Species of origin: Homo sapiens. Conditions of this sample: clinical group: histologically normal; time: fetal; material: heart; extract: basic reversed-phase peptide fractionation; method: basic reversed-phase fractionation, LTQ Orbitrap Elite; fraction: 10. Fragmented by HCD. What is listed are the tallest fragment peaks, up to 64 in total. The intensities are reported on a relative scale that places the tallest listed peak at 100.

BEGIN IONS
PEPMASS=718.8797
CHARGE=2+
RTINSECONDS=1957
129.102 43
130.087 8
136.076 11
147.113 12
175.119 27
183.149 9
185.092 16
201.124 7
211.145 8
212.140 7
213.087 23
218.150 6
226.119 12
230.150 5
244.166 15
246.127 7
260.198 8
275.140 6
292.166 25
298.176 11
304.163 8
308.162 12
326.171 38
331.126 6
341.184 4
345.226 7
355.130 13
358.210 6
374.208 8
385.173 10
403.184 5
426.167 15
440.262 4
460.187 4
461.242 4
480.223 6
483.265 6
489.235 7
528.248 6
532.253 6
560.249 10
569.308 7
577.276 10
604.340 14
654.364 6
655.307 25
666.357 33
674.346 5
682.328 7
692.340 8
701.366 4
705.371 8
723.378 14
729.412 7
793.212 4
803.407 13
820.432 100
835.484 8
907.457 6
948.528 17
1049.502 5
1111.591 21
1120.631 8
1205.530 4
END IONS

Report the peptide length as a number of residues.
A total of 13 residues.

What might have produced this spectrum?
  DPIYKPGPPNNPK: 99%

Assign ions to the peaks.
[(820.43, "y_8"), (129.10, "y_1-H2O"), (326.17, "b_3"), (666.36, "y_6"), (292.17, "YK internal"), (213.09, "b_2"), (1111.59, "y_10"), (948.53, "y_9"), (185.09, "a_2"), (244.17, "y_2"), (723.38, "y_7"), (803.41, "y_8-NH3"), (147.11, "y_1"), (308.16, "b_3-H2O"), (298.18, "a_3"), (136.08, "imm. Y"), (577.28, "PGPPNN internal"), (183.15, "PI-CO internal"), (211.15, "PI internal"), (374.21, "PIY internal"), (130.09, "y_1-NH3"), (489.24, "b_4"), (569.31, "y_5"), (358.21, "y_3"), (483.27, "b_9++"), (461.24, "a_4"), (341.18, "y_3-NH3")]

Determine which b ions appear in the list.
b2, b3, b4 and b9.